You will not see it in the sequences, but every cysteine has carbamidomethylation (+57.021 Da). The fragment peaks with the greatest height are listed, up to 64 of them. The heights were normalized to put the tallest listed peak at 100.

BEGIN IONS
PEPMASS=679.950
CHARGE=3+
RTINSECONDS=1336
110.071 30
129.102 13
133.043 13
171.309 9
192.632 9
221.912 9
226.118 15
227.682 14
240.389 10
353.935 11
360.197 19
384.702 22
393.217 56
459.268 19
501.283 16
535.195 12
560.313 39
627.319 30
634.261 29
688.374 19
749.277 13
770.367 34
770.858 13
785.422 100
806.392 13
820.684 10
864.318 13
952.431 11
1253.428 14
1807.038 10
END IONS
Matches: {"NPCYVDDNCDPQTVANR": "98%"}
PTMs: only the fixed ones | Elemental formula: C81H124N26O32S2 | Explained intensity: 59% | Bonds covered: 8 of 16 | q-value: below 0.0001 | Measured neutral mass: 2036.828 Da
Identified fragments: Imm-C(cam) 133.043, int(PQ) 226.118, y3 360.197, y7-NH3²⁺ 384.702, y7²⁺ 393.217, y4 459.268, b4 535.195, y5 560.313, b5 634.261, y6 688.374, y7 785.422, b7 864.318, b10 1253.428

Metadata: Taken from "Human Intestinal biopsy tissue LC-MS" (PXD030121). Sample from Homo sapiens. Experimental condition: material: colon biopsy tissue; clinical group: severe ulcerative colitis; treatment: none (no infliximab history). Digestion protease: trypsin. Instrument = Orbitrap Exploris 480; fragmentation = HCD.